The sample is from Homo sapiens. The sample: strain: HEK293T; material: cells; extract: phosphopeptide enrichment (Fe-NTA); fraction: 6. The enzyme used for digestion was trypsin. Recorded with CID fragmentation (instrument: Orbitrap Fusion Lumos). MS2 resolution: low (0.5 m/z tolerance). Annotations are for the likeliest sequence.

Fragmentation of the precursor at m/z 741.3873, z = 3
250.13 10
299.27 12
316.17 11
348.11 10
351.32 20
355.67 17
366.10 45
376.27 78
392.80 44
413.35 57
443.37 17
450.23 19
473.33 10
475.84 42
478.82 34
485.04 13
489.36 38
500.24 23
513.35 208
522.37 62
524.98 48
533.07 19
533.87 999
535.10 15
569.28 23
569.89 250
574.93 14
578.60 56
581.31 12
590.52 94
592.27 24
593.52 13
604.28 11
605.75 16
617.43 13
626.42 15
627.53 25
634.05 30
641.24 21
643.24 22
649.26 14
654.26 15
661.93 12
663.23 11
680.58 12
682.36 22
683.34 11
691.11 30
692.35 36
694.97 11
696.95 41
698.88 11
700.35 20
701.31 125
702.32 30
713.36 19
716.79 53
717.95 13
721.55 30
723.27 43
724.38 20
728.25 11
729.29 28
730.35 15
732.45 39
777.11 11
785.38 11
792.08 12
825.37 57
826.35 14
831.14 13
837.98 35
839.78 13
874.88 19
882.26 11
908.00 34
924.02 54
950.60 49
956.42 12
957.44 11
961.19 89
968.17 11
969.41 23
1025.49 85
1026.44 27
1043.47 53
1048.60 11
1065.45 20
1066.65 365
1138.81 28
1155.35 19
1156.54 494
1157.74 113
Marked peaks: 376.27 is y1; 489.36 is y2; 701.31 is y4; 969.41 is y6; 1066.65 is y7; 533.87 is y7(2+); 590.52 is y8(2+); 961.19 is y16(2+); 500.24 is b4; 825.37 is b7; 478.82 is b8(2+); 1043.47 is b9; 522.37 is b9(2+); 1156.54 is b10; 924.02 is b16(2+); 392.80 is y5-H3PO4(2+); 692.35 is b6-H2O; 1025.49 is b9-H2O; 513.35 is b9-H2O(2+); 569.89 is b10-H2O(2+); 682.36 is a6; 702.32 is y4 isotope; 826.35 is b7 isotope; 1026.44 is b9-H2O isotope
Ranked matches: {"[TMT6plex]-AAAGPLDMSLPST[Phospho]PDIK[TMT6plex]": "very likely", "[TMT6plex]-AAAGPLDMSLPS[Phospho]TPDIK[TMT6plex]": "long shot"}
The fragments leave the site open.
Theoretical neutral mass: 2221.1471 Da
Intensity explained: 68%
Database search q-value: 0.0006
From protein: Cyclic AMP-dependent transcription factor ATF-7 (ATF7, P17544)
Position in protein: 89-105
Species: Homo sapiens
Residues whose order the peaks leave open: A2-G4, P5-D7, S12-T13, P14-D15